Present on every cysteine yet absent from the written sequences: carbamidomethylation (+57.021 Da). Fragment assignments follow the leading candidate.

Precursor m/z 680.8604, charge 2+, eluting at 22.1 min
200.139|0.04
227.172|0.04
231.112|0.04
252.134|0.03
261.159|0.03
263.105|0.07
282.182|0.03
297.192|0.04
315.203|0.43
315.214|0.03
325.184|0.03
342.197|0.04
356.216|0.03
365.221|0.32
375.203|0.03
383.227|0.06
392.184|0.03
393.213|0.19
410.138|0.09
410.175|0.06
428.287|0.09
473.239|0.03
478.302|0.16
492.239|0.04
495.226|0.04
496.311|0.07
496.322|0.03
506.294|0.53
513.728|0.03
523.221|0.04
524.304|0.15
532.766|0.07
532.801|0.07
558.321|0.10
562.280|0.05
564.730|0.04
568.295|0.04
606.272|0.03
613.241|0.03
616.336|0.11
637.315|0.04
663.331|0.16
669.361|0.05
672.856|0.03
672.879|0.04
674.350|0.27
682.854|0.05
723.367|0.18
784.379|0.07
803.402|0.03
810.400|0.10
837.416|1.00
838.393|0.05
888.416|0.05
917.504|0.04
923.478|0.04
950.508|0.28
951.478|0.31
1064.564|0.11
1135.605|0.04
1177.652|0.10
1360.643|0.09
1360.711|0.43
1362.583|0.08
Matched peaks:
315.203: y3
428.287: y4
674.350: y6
837.416: y7
950.508: y8
616.336: y11++
524.304: b5
200.139: y2-H2O
297.192: y3-H2O
393.213: b4-H2O
506.294: b5-H2O
669.361: b6-H2O
784.379: b7-H2O
496.311: a5
1360.711: precursor
282.182: internal-PAL
410.138: internal-YDM
523.221: internal-IYDM
Proposed sequence: EPALIYDMLPAK [99%]
Modifications: none; Chemical formula: C63H101N13O18S; Precursor mass error: -3.4 ppm; Matched intensity: 55%; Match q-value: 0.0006; Protein's organism: Akkermansia muciniphila
Looks chimeric with: LAILLDPSSSAFK, charge 2, m/z 681.38; its peaks: y3 365.221, y7 723.367, y8 838.393, y9 951.478, y10 1064.564, y11 1177.652

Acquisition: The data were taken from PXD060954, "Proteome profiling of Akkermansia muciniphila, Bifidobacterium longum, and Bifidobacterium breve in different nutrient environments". Sample origin: Akkermansia muciniphila ATCC BAA-835. Sample details: strain: ATCC BAA-835; treatment: monoculture; medium: BHI base medium; material: cell pellet; time: 24 h. The proteins underwent trypsin digestion. Measurements were performed with timsTOF Pro as the instrument.